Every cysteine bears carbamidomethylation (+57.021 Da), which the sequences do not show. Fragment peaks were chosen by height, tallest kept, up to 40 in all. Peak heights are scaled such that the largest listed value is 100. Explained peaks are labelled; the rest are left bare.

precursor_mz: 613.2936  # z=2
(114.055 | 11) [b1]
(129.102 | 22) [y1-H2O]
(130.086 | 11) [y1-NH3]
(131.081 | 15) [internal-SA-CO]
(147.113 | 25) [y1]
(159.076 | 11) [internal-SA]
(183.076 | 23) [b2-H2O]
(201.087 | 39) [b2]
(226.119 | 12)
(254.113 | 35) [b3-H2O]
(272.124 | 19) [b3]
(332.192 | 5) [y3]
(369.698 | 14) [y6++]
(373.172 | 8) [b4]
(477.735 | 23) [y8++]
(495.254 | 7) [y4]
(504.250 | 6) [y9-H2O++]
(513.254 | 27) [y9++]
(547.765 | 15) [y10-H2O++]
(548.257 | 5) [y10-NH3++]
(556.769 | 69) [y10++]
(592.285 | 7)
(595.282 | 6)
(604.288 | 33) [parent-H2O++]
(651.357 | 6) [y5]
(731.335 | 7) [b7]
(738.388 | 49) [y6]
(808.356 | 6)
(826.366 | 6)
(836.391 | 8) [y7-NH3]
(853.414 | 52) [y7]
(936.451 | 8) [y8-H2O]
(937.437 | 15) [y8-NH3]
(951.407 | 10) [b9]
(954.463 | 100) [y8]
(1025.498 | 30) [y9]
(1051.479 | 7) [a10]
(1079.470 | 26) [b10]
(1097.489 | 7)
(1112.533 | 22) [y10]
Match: (+42.01)-ASATDSRYGQK - 99%
Calculated monoisotopic mass: 1224.5735 Da | Error: -0.7 ppm | Residues the ladder does not order: none

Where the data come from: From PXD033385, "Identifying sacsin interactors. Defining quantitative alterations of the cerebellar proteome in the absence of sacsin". The study's record names Homo sapiens and Mus musculus. Sample details: strain: C57BL/6; material: cerebellum; genotype: Sacs knockout; extract: whole tissue lysate (8 M urea); method: Orbitrap Exploris 480. The digesting enzyme was trypsin. Fragmentation by HCD.